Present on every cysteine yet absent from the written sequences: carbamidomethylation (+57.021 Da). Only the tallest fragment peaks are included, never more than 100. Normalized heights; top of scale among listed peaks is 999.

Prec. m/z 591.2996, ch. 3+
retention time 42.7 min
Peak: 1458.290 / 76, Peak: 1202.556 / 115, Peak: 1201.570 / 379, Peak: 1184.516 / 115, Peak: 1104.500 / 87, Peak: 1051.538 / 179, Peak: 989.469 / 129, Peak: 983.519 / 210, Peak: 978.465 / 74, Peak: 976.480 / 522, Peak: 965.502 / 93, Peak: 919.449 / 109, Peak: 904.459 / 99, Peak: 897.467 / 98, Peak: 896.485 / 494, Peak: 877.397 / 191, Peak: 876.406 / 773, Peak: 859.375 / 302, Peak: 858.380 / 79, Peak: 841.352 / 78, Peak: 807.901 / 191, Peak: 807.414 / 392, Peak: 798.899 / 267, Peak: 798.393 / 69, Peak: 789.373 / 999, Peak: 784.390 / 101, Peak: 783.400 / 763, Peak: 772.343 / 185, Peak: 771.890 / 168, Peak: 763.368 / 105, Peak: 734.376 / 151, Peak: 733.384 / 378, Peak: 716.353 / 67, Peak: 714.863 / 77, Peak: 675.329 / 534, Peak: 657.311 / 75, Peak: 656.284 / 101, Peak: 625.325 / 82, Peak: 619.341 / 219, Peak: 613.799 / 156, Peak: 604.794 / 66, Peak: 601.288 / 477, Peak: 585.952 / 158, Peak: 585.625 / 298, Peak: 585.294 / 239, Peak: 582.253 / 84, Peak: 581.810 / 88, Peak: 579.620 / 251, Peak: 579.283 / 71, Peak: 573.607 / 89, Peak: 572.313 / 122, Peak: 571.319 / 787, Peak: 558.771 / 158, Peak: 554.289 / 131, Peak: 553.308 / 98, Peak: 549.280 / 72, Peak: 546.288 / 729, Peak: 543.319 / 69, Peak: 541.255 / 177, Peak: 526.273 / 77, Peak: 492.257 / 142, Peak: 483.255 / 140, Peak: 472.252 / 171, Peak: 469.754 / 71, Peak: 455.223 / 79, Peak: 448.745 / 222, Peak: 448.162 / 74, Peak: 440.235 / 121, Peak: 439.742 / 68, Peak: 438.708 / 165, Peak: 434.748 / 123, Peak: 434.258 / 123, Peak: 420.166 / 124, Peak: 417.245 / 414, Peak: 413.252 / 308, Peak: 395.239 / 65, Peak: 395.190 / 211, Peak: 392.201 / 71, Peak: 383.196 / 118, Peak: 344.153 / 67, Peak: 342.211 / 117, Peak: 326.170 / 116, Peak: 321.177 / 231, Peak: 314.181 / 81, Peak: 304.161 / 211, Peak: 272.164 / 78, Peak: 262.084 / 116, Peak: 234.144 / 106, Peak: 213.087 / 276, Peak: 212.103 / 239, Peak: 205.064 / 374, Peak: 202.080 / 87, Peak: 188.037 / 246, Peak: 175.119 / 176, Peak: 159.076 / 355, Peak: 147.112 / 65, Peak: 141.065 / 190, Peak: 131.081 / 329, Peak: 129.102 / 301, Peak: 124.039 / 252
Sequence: GTANKVPDLSNEEIER
Estimated confidence: 99%
Modifications: none; Intensity explained: 65%; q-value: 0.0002; Measured neutral mass: 1770.877 Da; Order taken from the database: G1-T2, P7-D8
What each peak is: a2 131.081, b2-H2O 141.065, b2 159.076, y1 175.119, SN internal 202.080, b3-H2O 212.103, PD internal 213.087, y2 304.161, ANK internal 314.181, PDL internal 326.170, NKV internal 342.211, b4 344.153, b8-H2O(2+) 383.196, b8(2+) 392.201, y6(2+) 395.190, ANKV internal 413.252, y3 417.245, y7(2+) 438.708, b9-H2O(2+) 439.742, b9-NH3(2+) 440.235, b9(2+) 448.745, b5-NH3 455.223, b5 472.252, b10-H2O(2+) 483.255, b10(2+) 492.257, y4 546.288, b11(2+) 549.280, b6-H2O 553.308, b6-NH3 554.289, b6 571.319, p-H2O(3+) 585.294, p-NH3(3+) 585.625, y10(2+) 601.288, b12-H2O(2+) 604.794, b12(2+) 613.799, PDLSNE internal 656.284, y5 675.329, y12(2+) 714.863, y13(2+) 771.890, y6-NH3 772.343, b8 783.400, y6 789.373, y14-NH3(2+) 798.899, y14(2+) 807.414, y7-NH3 859.375, y7 876.406, b9 896.485, b10-H2O 965.502, b10 983.519, y10 1201.570

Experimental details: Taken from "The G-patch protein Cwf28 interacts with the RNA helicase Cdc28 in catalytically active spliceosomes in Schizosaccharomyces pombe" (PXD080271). The sample was prepared from Schizosaccharomyces pombe. The sample: strain: h- cwf28-TAP::KanMX4; genotype: Cwf28 C-terminally TAP-tagged; material: tandem affinity purification eluate from cells; treatment: bait: Cwf28-TAP; medium: YE + 5S, 32 °C; extract: tandem affinity purification, tryptic digest. Proteins were subjected to digestion with trypsin. Instrument: LTQ Orbitrap Elite; fragmentation: HCD.